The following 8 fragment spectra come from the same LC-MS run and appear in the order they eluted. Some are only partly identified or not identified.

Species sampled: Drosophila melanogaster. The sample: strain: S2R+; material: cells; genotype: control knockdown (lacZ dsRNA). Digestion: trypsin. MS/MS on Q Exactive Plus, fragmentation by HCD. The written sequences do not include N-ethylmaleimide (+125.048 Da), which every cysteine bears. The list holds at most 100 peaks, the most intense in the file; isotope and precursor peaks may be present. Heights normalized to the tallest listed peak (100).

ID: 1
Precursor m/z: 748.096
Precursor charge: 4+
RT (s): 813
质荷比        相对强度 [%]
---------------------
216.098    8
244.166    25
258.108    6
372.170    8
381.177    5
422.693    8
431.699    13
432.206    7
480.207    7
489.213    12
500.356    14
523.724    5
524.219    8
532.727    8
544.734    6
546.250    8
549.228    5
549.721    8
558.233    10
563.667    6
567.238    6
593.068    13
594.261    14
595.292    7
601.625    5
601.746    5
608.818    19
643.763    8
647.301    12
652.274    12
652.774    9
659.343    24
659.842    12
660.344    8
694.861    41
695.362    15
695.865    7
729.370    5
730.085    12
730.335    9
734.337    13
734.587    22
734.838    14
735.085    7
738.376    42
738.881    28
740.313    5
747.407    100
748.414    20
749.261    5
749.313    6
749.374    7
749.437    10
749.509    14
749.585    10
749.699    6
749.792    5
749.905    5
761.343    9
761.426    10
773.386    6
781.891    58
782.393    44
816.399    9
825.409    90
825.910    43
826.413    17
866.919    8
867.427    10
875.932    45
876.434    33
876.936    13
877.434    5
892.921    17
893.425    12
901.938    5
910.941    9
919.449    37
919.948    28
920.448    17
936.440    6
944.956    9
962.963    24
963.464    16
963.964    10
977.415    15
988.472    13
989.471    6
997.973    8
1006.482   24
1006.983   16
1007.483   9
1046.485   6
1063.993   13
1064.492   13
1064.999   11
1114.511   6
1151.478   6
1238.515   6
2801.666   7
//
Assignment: SDKTNTNTDSSSTSSSATGNTNNTDKKPK picked at isotope +1, 99%
Chemical formula: C115H194N38O55
Matched intensity: 68%
Order not shown by the fragments: S1-N5, G19-D25, P28-K29
Annotation:
* 244.166 = y2
* 500.356 = y4
* 608.818 = y11^2+
* 659.343 = y12^2+
* 694.861 = y13^2+
* 738.376 = y14^2+
* 781.891 = y15^2+
* 825.409 = y16^2+
* 875.932 = y17^2+
* 919.449 = y18^2+
* 962.963 = y19^2+
* 1006.482 = y20^2+
* 1063.993 = y21^2+
* 1114.511 = y22^2+
* 546.250 = b5
* 647.301 = b6
* 761.343 = b7
* 381.177 = b7^2+
* 431.699 = b8^2+
* 977.415 = b9
* 489.213 = b9^2+
* 532.727 = b10^2+
* 1151.478 = b11
* 1238.515 = b12
* 729.370 = y14-H2O^2+
* 773.386 = y15-NH3^2+
* 816.399 = y16-H2O^2+
* 866.919 = y17-H2O^2+
* 867.427 = y17-NH3^2+
* 910.941 = y18-NH3^2+
* 997.973 = y20-NH3^2+
* 372.170 = b7-H2O^2+
* 422.693 = b8-H2O^2+
* 480.207 = b9-H2O^2+
* 523.724 = b10-H2O^2+
* 524.219 = b10-NH3^2+
* 567.238 = b11-H2O^2+
* 216.098 = int TN
* 659.842 = y12^2+ 13C
* 660.344 = y12^2+ 13C2
* 695.362 = y13^2+ 13C
* 695.865 = y13^2+ 13C2
* 738.881 = y14^2+ 13C
* 782.393 = y15^2+ 13C
* 825.910 = y16^2+ 13C
* 826.413 = y16^2+ 13C2
* 876.434 = y17^2+ 13C
* 876.936 = y17^2+ 13C2
* 877.434 = y17^2+ 13C3
* 919.948 = y18^2+ 13C
* 920.448 = y18^2+ 13C2
* 963.464 = y19^2+ 13C
* 963.964 = y19^2+ 13C2
* 1006.983 = y20^2+ 13C
* 1007.483 = y20^2+ 13C2
* 1064.492 = y21^2+ 13C
* 1064.999 = y21^2+ 13C2

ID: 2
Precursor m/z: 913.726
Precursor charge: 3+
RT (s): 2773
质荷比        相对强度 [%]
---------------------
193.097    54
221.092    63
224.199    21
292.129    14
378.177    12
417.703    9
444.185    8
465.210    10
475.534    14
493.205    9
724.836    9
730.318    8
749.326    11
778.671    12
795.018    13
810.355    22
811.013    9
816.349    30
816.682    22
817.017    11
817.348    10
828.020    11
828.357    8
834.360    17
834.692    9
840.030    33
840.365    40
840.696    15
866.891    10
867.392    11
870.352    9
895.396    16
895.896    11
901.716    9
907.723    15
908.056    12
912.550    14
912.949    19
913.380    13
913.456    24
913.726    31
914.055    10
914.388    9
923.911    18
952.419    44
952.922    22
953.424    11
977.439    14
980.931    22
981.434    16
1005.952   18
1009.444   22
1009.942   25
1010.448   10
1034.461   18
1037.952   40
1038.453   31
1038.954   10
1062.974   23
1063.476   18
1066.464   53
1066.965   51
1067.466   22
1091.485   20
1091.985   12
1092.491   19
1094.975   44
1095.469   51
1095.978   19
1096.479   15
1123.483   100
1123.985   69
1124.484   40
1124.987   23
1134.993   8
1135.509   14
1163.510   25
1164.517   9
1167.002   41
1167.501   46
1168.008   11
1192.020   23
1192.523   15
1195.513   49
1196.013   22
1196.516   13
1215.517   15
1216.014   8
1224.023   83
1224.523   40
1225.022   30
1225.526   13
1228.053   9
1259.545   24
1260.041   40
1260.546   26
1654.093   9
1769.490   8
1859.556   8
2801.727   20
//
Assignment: GYAGGSGGGGGGGGGGGGGGGQQNWM(ox)QNNRR picked at isotope +1, 90%; GYAGGSGGGGGGGGGGGGGGGQQNW(ox)MQNNRR picked at isotope +1, 5%
Same sequence; the site is what is uncertain.
Chemical formula: C106H160N44O41S
Matched intensity: 82%
Order not shown by the fragments: G1-Y2, G16-W25, M26-R31
Annotation, assuming the first:
* 417.703 = y6^2+
* 866.891 = y16^2+
* 895.396 = y17^2+
* 923.911 = y18^2+
* 952.419 = y19^2+
* 980.931 = y20^2+
* 1009.444 = y21^2+
* 1037.952 = y22^2+
* 1066.464 = y23^2+
* 1094.975 = y24^2+
* 1123.483 = y25^2+
* 1167.002 = y26^2+
* 1195.513 = y27^2+
* 1224.023 = y28^2+
* 816.349 = y28^3+
* 1259.545 = y29^2+
* 840.030 = y29^3+
* 221.092 = b2
* 292.129 = b3
* 493.205 = b6
* 977.439 = y21-CH4SO^2+
* 1005.952 = y22-CH4SO^2+
* 1034.461 = y23-CH4SO^2+
* 1062.974 = y24-CH4SO^2+
* 1091.485 = y25-CH4SO^2+
* 1163.510 = y27-CH4SO^2+
* 1192.020 = y28-CH4SO^2+
* 1215.517 = y28-NH3^2+
* 193.097 = a2
* 465.210 = a6
* 907.723 = parent-NH3^3+
* 816.682 = y28^3+ 13C
* 817.017 = y28^3+ 13C2
* 817.348 = y28^3+ 13C3
* 840.365 = y29^3+ 13C
* 840.696 = y29^3+ 13C2
* 867.392 = y16^2+ 13C
* 895.896 = y17^2+ 13C
* 908.056 = parent-NH3^3+ 13C
* 952.922 = y19^2+ 13C
* 953.424 = y19^2+ 13C2
* 981.434 = y20^2+ 13C
* 1009.942 = y21^2+ 13C
* 1010.448 = y21^2+ 13C2
* 1038.453 = y22^2+ 13C
* 1038.954 = y22^2+ 13C2
* 1063.476 = y24-CH4SO^2+ 13C
* 1066.965 = y23^2+ 13C
* 1067.466 = y23^2+ 13C2
* 1091.985 = y25-CH4SO^2+ 13C
* 1092.491 = y25-CH4SO^2+ 13C2
* 1095.469 = y24^2+ 13C
* 1095.978 = y24^2+ 13C2
* 1096.479 = y24^2+ 13C3
* 1123.985 = y25^2+ 13C
* 1124.484 = y25^2+ 13C2
* 1124.987 = y25^2+ 13C3
* 1167.501 = y26^2+ 13C
* 1168.008 = y26^2+ 13C2
* 1192.523 = y28-CH4SO^2+ 13C
* 1196.013 = y27^2+ 13C
* 1196.516 = y27^2+ 13C2
* 1216.014 = y28-NH3^2+ 13C
* 1224.523 = y28^2+ 13C
* 1225.022 = y28^2+ 13C2
* 1225.526 = y28^2+ 13C3
* 1260.041 = y29^2+ 13C
* 1260.546 = y29^2+ 13C2

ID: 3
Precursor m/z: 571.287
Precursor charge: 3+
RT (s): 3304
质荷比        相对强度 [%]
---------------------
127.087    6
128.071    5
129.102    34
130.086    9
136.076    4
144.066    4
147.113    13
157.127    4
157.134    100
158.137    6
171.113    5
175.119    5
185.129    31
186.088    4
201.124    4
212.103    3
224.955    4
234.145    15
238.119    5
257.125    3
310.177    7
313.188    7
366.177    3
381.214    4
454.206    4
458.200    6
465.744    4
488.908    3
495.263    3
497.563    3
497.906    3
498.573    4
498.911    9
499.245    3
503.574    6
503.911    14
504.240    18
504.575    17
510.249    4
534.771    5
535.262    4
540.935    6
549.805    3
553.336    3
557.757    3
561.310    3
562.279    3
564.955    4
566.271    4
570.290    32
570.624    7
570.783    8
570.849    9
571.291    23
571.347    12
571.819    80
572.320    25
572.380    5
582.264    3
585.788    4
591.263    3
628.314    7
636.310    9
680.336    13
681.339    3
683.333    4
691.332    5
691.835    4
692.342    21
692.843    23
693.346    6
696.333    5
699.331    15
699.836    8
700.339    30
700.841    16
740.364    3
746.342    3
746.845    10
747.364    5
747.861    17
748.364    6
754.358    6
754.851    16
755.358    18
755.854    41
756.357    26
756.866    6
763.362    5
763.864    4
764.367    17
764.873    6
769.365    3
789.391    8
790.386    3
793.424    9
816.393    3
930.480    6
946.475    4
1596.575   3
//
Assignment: AIQGATSH(ox)HLGQNFSK, 65%; AIQGATSHH(ox)LGQNFSK, 5%; something unlisted, 30%
Same sequence; the site is what is uncertain.
Annotation, assuming the first:
* 147.113 = y1
* 234.145 = y2
* 381.214 = y3
* 680.336 = y6
* 793.424 = y7
* 930.480 = y8
* 465.744 = y8^2+
* 585.788 = y10^2+
* 636.310 = y11^2+
* 700.339 = y13^2+
* 764.367 = y14^2+
* 185.129 = b2
* 313.188 = b3
* 129.102 = y1-H2O
* 130.086 = y1-NH3
* 691.332 = y13-H2O^2+
* 755.358 = y14-H2O^2+
* 755.854 = y14-NH3^2+
* 157.134 = a2
* 571.291 = parent^3+
* 171.113 = int LG
* 186.088 = int QG
* 257.125 = int QGA
* 158.137 = a2 13C
* 681.339 = y6 13C
* 691.835 = y13-H2O^2+ 13C
* 700.841 = y13^2+ 13C
* 756.357 = y14-NH3^2+ 13C
* 764.873 = y14^2+ 13C

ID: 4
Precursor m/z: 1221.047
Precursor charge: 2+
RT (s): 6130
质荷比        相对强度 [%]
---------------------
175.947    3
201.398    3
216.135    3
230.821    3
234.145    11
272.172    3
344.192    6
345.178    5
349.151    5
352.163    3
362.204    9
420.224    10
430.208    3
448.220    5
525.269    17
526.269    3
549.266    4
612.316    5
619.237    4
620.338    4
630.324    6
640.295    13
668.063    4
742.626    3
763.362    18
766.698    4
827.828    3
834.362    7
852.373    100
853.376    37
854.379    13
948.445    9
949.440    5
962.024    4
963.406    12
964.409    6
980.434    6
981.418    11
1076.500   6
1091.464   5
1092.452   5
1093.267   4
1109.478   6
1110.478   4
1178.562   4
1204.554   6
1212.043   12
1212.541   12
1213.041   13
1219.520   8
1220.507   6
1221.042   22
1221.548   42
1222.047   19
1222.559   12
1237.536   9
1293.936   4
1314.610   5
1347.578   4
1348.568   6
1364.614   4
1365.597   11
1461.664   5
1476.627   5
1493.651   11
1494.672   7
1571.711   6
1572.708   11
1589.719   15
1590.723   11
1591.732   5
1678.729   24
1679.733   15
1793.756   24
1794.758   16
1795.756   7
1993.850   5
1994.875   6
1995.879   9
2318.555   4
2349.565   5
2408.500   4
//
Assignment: VGSGFSIDGQQQQQQ(deam)PDDYQSK, 50%; VGSGFSIDGQQQQQ(deam)QPDDYQSK, 45%
Same sequence; the site is what is uncertain.
Annotation, assuming the first:
* 234.145 = y2
* 362.204 = y3
* 525.269 = y4
* 640.295 = y5
* 852.373 = y7
* 981.418 = y8
* 1109.478 = y9
* 1237.536 = y10
* 1365.597 = y11
* 1493.651 = y12
* 1678.729 = y14
* 1793.756 = y15
* 448.220 = b5
* 763.362 = b8
* 948.445 = b10
* 1076.500 = b11
* 1204.554 = b12
* 1589.719 = b15
* 344.192 = y3-H2O
* 345.178 = y3-NH3
* 834.362 = y7-H2O
* 963.406 = y8-H2O
* 1091.464 = y9-H2O
* 1092.452 = y9-NH3
* 1347.578 = y11-H2O
* 1348.568 = y11-NH3
* 1476.627 = y12-NH3
* 430.208 = b5-H2O
* 630.324 = b7-H2O
* 1314.610 = b13-H2O
* 1571.711 = b15-H2O
* 1572.708 = b15-NH3
* 216.135 = a3
* 420.224 = a5
* 1212.043 = parent-H2O^2+
* 1221.042 = parent^2+
* 349.151 = int GSGF
* 619.237 = int PDDYQ
* 526.269 = y4 13C
* 853.376 = y7 13C
* 854.379 = y7 13C2
* 949.440 = b10 13C
* 964.409 = y8-H2O 13C
* 1110.478 = y9 13C
* 1212.541 = parent-H2O^2+ 13C
* 1213.041 = parent-H2O^2+ 13C2
* 1221.548 = parent^2+ 13C
* 1222.047 = parent^2+ 13C2
* 1222.559 = parent^2+ 13C3
* 1590.723 = b15 13C
* 1591.732 = b15 13C2
* 1679.733 = y14 13C
* 1794.758 = y15 13C
* 1795.756 = y15 13C2

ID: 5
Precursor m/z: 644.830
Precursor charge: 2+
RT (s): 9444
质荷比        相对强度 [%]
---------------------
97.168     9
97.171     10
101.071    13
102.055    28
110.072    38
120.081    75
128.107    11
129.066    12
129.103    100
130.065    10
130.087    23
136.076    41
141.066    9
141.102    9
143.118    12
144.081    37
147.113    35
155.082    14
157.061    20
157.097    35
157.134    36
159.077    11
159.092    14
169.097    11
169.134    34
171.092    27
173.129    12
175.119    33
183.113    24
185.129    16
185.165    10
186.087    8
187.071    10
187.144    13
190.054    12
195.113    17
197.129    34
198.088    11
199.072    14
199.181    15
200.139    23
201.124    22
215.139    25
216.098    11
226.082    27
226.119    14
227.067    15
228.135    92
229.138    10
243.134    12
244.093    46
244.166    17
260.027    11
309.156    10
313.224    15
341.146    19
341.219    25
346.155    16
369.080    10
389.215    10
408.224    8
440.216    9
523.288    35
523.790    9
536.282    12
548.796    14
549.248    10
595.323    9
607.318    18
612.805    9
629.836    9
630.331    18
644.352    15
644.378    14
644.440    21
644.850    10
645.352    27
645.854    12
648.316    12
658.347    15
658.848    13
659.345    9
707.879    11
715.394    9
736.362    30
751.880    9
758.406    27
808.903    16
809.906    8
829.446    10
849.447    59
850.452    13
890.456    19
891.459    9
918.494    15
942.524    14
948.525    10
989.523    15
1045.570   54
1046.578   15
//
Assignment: (ac)-SNPVLEAFGNAK, 85%; something unlisted, 15%
Chemical formula: C57H89N15O19
Matched intensity: 35%
Order not shown by the fragments: S1-N2, G9-A11
Annotation:
* 147.113 = y1
* 389.215 = y4
* 536.282 = y5
* 607.318 = y6
* 736.362 = y7
* 849.447 = y8
* 948.525 = y9
* 1045.570 = y10
* 523.288 = y10^2+
* 244.093 = b2
* 341.146 = b3
* 440.216 = b4
* 129.103 = y1-H2O
* 130.087 = y1-NH3
* 200.139 = y2-H2O
* 201.124 = y2-NH3
* 226.082 = b2-H2O
* 227.067 = b2-NH3
* 102.055 = a1
* 216.098 = a2
* 120.081 = imm. F
* 523.790 = y10^2+ 13C
* 850.452 = y8 13C
* 1046.578 = y10 13C

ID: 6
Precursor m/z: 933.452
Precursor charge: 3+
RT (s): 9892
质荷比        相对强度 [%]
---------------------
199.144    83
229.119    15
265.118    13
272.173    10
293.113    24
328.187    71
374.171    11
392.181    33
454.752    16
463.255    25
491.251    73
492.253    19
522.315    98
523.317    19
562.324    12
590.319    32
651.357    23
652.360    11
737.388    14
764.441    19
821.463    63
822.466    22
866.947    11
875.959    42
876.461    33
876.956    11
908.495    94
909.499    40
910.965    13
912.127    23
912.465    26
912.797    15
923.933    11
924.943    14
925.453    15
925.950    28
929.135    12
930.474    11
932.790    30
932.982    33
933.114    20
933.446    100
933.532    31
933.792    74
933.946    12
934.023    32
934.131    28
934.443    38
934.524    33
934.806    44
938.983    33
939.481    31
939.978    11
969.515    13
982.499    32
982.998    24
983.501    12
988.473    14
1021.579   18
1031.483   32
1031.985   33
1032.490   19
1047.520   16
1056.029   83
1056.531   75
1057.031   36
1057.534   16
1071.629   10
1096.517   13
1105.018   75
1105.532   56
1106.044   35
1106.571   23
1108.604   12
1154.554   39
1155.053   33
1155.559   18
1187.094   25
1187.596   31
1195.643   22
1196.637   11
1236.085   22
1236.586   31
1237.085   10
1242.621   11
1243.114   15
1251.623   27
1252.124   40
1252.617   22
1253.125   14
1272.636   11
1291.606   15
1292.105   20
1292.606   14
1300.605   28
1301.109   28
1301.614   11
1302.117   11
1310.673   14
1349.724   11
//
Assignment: VVEYVFSGS(ph)PTNKDSSLSGLEPHLR, 98%
Chemical formula: C120H189N32O43P
Matched intensity: 73%
Order not shown by the fragments: S7-S9, P10-K13, P22-R25
Annotation:
* 522.315 = y4
* 651.357 = y5
* 764.441 = y6
* 821.463 = y7
* 908.495 = y8
* 454.752 = y8^2+
* 1021.579 = y9
* 1108.604 = y10
* 1195.643 = y11
* 1310.673 = y12
* 875.959 = y16^2+
* 1031.483 = y19^2+
* 1105.018 = y20^2+
* 1154.554 = y21^2+
* 1236.085 = y22^2+
* 1300.605 = y23^2+
* 199.144 = b2
* 328.187 = b3
* 491.251 = b4
* 590.319 = b5
* 737.388 = b6
* 866.947 = y16-H2O^2+
* 938.983 = y18-H3PO4^2+
* 982.499 = y19-H3PO4^2+
* 1056.029 = y20-H3PO4^2+
* 1187.094 = y22-H3PO4^2+
* 1251.623 = y23-H3PO4^2+
* 1291.606 = y23-H2O^2+
* 1047.520 = b10-H3PO4
* 463.255 = a4
* 562.324 = a5
* 933.446 = parent^3+
* 229.119 = int VE
* 265.118 = int EY-CO
* 293.113 = int EY
* 374.171 = int VEY-H2O
* 392.181 = int VEY
* 492.253 = b4 13C
* 523.317 = y4 13C
* 652.360 = y5 13C
* 822.466 = y7 13C
* 876.461 = y16^2+ 13C
* 876.956 = y16^2+ 13C2
* 909.499 = y8 13C
* 939.481 = y18-H3PO4^2+ 13C
* 939.978 = y18-H3PO4^2+ 13C2
* 982.998 = y19-H3PO4^2+ 13C
* 983.501 = y19-H3PO4^2+ 13C2
* 1031.985 = y19^2+ 13C
* 1032.490 = y19^2+ 13C2
* 1056.531 = y20-H3PO4^2+ 13C
* 1057.031 = y20-H3PO4^2+ 13C2
* 1057.534 = y20-H3PO4^2+ 13C3
* 1155.053 = y21^2+ 13C
* 1155.559 = y21^2+ 13C2
* 1187.596 = y22-H3PO4^2+ 13C
* 1196.637 = y11 13C
* 1236.586 = y22^2+ 13C
* 1237.085 = y22^2+ 13C2
* 1252.124 = y23-H3PO4^2+ 13C
* 1252.617 = y23-H3PO4^2+ 13C2
* 1253.125 = y23-H3PO4^2+ 13C3
* 1292.105 = y23-H2O^2+ 13C
* 1292.606 = y23-H2O^2+ 13C2
* 1301.109 = y23^2+ 13C
* 1301.614 = y23^2+ 13C2
* 1302.117 = y23^2+ 13C3

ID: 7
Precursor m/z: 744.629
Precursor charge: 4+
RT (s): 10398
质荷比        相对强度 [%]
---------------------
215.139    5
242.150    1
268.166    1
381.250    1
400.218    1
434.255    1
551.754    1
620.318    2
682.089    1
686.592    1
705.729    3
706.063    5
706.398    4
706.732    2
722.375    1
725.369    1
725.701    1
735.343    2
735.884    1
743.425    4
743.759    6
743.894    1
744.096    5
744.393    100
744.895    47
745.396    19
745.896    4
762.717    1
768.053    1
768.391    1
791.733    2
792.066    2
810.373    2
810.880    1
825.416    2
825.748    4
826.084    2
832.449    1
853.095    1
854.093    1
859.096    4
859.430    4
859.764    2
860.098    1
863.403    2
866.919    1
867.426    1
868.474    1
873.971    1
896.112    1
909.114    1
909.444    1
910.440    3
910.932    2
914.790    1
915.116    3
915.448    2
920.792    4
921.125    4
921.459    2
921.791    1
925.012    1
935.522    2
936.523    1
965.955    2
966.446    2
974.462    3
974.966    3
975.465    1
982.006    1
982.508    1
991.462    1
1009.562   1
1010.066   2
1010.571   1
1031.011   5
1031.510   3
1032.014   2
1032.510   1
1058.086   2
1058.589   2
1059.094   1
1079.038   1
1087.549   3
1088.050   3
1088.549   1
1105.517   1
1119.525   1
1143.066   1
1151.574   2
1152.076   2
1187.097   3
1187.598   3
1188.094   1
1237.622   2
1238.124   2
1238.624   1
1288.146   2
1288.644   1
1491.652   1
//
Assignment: TLGQTTAQLIQSIKGEADQQQDADMKR picked at isotope +1, 99%
Chemical formula: C122H208N38O46S
Matched intensity: 32%
Order not shown by the fragments: T1-L2, G3-Q4, G15-D18, A23-D24, M25-R27
Annotation:
* 434.255 = y3
* 620.318 = y5
* 735.343 = y6
* 863.403 = y7
* 991.462 = y8
* 1119.525 = y9
* 1491.652 = y13
* 810.373 = y14^2+
* 866.919 = y15^2+
* 910.440 = y16^2+
* 974.462 = y17^2+
* 1031.011 = y18^2+
* 1087.549 = y19^2+
* 725.369 = y19^3+
* 1151.574 = y20^2+
* 768.053 = y20^3+
* 1187.097 = y21^2+
* 791.733 = y21^3+
* 1237.622 = y22^2+
* 825.416 = y22^3+
* 1288.146 = y23^2+
* 859.096 = y23^3+
* 920.792 = y25^3+
* 215.139 = b2
* 400.218 = b4
* 551.754 = y9-NH3^2+
* 965.955 = y17-NH3^2+
* 1079.038 = y19-NH3^2+
* 1143.066 = y20-NH3^2+
* 1009.562 = b10-H2O
* 242.150 = int QL
* 725.701 = y19^3+ 13C
* 768.391 = y20^3+ 13C
* 792.066 = y21^3+ 13C
* 810.880 = y14^2+ 13C
* 825.748 = y22^3+ 13C
* 826.084 = y22^3+ 13C2
* 859.430 = y23^3+ 13C
* 859.764 = y23^3+ 13C2
* 860.098 = y23^3+ 13C3
* 867.426 = y15^2+ 13C
* 921.125 = y25^3+ 13C
* 921.459 = y25^3+ 13C2
* 921.791 = y25^3+ 13C3
* 974.966 = y17^2+ 13C
* 975.465 = y17^2+ 13C2
* 1010.571 = b10-H2O 13C
* 1031.510 = y18^2+ 13C
* 1032.014 = y18^2+ 13C2
* 1032.510 = y18^2+ 13C3
* 1088.050 = y19^2+ 13C
* 1088.549 = y19^2+ 13C2
* 1152.076 = y20^2+ 13C
* 1187.598 = y21^2+ 13C
* 1188.094 = y21^2+ 13C2
* 1238.124 = y22^2+ 13C
* 1238.624 = y22^2+ 13C2
* 1288.644 = y23^2+ 13C

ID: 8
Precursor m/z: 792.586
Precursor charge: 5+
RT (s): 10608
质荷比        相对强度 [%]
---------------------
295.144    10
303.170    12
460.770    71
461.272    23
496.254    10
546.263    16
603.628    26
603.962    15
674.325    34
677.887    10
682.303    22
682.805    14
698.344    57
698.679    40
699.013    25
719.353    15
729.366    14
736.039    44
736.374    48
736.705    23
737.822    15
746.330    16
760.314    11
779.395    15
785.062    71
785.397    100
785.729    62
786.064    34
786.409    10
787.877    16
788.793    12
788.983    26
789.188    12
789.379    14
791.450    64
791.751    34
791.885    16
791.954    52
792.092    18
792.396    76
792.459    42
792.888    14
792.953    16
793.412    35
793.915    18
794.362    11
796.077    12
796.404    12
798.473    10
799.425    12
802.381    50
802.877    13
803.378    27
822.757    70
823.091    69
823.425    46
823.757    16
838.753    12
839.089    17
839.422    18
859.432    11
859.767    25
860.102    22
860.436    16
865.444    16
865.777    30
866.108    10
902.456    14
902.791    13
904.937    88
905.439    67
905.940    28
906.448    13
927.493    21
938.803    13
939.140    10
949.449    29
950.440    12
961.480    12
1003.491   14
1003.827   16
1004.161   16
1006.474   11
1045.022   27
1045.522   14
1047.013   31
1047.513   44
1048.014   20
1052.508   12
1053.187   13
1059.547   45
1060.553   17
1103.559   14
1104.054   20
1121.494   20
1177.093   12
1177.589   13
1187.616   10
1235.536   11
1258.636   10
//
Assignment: RSSNTQQFGDNQQLFLGNIPHHASEDDLREIFSR picked at isotope +2, 98%
Chemical formula: C169H258N54O57
Matched intensity: 63%
Order not shown by the fragments: R1-T5, G17-I19, P20-H21, A23-D27, L28-R34
Annotation:
* 460.770 = y7^2+
* 719.353 = y12^2+
* 787.877 = y13^2+
* 904.937 = y15^2+
* 603.628 = y15^3+
* 1047.013 = y18^2+
* 698.344 = y18^3+
* 1103.559 = y19^2+
* 736.039 = y19^3+
* 1177.093 = y20^2+
* 785.062 = y20^3+
* 822.757 = y21^3+
* 865.444 = y22^3+
* 1003.491 = y26^3+
* 1052.508 = y27^3+
* 546.263 = b5
* 674.325 = b6
* 802.381 = b7
* 949.449 = b8
* 1006.474 = b9
* 1121.494 = b10
* 1235.536 = b11
* 682.303 = b12^2+
* 746.330 = b13^2+
* 737.822 = b13-NH3^2+
* 794.362 = b14-NH3^2+
* 461.272 = y7^2+ 13C
* 603.962 = y15^3+ 13C
* 682.805 = b12^2+ 13C
* 698.679 = y18^3+ 13C
* 699.013 = y18^3+ 13C2
* 736.374 = y19^3+ 13C
* 736.705 = y19^3+ 13C2
* 785.397 = y20^3+ 13C
* 785.729 = y20^3+ 13C2
* 786.064 = y20^3+ 13C3
* 803.378 = b7 13C
* 823.091 = y21^3+ 13C
* 823.425 = y21^3+ 13C2
* 823.757 = y21^3+ 13C3
* 865.777 = y22^3+ 13C
* 866.108 = y22^3+ 13C2
* 905.439 = y15^2+ 13C
* 905.940 = y15^2+ 13C2
* 906.448 = y15^2+ 13C3
* 1003.827 = y26^3+ 13C
* 1004.161 = y26^3+ 13C2
* 1047.513 = y18^2+ 13C
* 1048.014 = y18^2+ 13C2
* 1104.054 = y19^2+ 13C
* 1177.589 = y20^2+ 13C